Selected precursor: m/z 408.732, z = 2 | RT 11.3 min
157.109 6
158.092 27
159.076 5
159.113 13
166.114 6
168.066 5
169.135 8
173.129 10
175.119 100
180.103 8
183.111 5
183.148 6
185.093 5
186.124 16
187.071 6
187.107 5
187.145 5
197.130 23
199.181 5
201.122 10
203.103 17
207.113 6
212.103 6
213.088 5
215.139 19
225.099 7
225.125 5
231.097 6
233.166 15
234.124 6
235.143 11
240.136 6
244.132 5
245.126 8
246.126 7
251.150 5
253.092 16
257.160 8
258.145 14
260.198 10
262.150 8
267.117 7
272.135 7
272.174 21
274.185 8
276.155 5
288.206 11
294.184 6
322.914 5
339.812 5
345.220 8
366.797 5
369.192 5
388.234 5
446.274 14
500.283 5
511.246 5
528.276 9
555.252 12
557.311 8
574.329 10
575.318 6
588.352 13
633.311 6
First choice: not identified

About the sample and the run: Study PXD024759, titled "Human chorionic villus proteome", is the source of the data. The sample under study is from Homo sapiens. Recorded for this sample: material: chorionic villus. Enzyme: trypsin. Instrument of acquisition: Q Exactive.